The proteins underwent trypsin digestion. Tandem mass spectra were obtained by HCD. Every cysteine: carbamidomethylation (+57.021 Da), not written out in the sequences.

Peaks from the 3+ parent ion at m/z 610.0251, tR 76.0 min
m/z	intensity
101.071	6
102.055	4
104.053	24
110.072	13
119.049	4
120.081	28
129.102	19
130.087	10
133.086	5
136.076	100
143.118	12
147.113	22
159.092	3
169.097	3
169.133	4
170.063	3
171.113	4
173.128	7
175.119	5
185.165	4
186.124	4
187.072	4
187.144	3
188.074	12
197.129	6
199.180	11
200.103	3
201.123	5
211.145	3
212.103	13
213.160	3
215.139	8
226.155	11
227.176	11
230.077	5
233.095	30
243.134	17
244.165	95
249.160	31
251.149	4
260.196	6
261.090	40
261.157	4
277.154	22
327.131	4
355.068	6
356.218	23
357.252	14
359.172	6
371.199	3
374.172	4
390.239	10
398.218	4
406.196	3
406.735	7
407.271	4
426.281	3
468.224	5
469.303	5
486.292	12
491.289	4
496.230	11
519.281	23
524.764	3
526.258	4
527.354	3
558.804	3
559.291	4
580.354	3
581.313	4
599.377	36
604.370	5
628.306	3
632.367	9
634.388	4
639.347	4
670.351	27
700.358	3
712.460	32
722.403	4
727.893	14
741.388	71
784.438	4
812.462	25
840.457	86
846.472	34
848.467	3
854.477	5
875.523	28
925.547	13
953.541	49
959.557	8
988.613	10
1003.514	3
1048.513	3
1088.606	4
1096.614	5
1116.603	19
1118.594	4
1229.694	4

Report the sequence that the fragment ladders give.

A neutral mass of 1827.053 Da follows from the precursor at m/z 610.0251 with charge 3+.

Take water plus a proton (19.018) as the start and read the y series from the C-terminus:
y1 147.113: +128.095 = K
y2 244.165: +97.052 = P
y3 357.252: +113.087 = L/I
y4 486.292: +129.040 = E
y5 599.377: +113.085 = L/I
y6 712.460: +113.083 = L/I
y7 875.523: +163.063 = Y
y8 988.613: +113.090 = L/I
Subtract the last y ion from the whole peptide (MH+): 839.45 = an open gap

b series, read from the N-terminus, beginning at a proton (1.007):
b2 171.113: +170.106 = tentatively A + V, or G + L/I, order unknown
b4 426.281: +255.168 = tentatively R + V, order unknown
b6 670.351: +244.070 = tentatively D + E, or M(+15.99) + P, order unknown
b7 741.388: +71.037 = A
b8 840.457: +99.069 = V
b9 953.541: +113.084 = L/I
b10 1116.603: +163.062 = Y
b11 1229.694: +113.091 = L/I

Putting the steps together: (170.106 Da)(255.168 Da)(244.070 Da)AVLYLLELPK. This is not a full sequence. L = Leu or Ile.

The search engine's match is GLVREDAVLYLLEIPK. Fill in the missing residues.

170.106 = GL (calculated 170.106)
255.168 = VR (calculated 255.170)
244.070 = ED (calculated 244.070)
The peptide's calculated mass is 1827.051 Da.

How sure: near certain, 99%
Identified fragments: Imm-Y (136.08), y2 (244.17), b8 (840.46), b7 (741.39), b9 (953.54), y5 (599.38), y6 (712.46), internal-LY-CO (249.16), y7 (875.52), b6 (670.35), a8 (812.46), internal-YLLE (519.28), internal-LLE (356.22), y1 (147.11), internal-LY (277.15), y1-H2O (129.10), b10 (1116.60), internal-LE (243.13), b13-NH3²⁺ (727.89), y3 (357.25), a9 (925.55), y4 (486.29), a2 (143.12), y2-H2O (226.16), internal-LL-CO (199.18), internal-LL (227.18), y1-NH3 (130.09), y8 (988.61), internal-LYL (390.24), internal-LE-CO (215.14), internal-LLEI (469.30), b2 (171.11), Imm-E (102.06), b14-NH3²⁺ (784.44), internal-LV-CO (185.17), internal-DA (187.07), a10 (1088.61), b11 (1229.69), b10²⁺ (558.80), internal-LV (213.16), internal-IP (211.15), b7²⁺ (371.20), b4 (426.28)